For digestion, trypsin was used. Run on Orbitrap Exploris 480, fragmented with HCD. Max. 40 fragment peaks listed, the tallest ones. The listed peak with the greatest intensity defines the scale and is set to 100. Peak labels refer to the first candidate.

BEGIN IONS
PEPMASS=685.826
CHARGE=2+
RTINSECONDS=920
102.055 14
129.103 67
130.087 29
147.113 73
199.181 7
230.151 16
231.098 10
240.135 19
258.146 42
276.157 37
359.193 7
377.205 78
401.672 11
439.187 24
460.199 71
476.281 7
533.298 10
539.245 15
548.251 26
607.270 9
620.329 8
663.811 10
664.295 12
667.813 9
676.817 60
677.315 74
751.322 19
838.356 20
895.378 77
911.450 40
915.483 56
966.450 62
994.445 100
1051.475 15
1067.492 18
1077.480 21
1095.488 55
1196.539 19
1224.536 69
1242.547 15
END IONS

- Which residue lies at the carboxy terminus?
  That is lysine (K).

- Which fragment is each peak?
  147.11	y1
276.16	y2
377.21	y3
533.30	y5
620.33	y6
911.45	y9
460.20	b4
607.27	b5
664.30	b6
751.32	b7
838.36	b8
895.38	b9
994.45	b10
1095.49	b11
548.25	b11(2+)
1224.54	b12
129.10	y1-18
130.09	y1-17
258.15	y2-18
359.19	y3-18
1196.54	y12-18
439.19	b9-18(2+)
1077.48	b11-18
539.25	b11-18(2+)
966.45	a10
1067.49	a11
676.82	precursor-18(2+)
677.32	precursor-17(2+)
231.10	internal TE
102.06	immonium E

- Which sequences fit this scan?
  RGMDFGSSGVTEK
Estimated confidence: 0.99

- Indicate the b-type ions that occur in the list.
  b4, b5, b6, b7, b8, b9, b10, b11 and b12.

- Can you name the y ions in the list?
  y1, y2, y3, y5, y6 and y9.

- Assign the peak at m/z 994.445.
  The ion b10 accounts for m/z 994.445: the first 10 residues (RGMDFGSSGV), charge 1+.

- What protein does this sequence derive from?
  CDC48 cell division cycle protein family member (MMP0176, Q6M0U2, Methanococcus maripaludis), residues 616 to 628.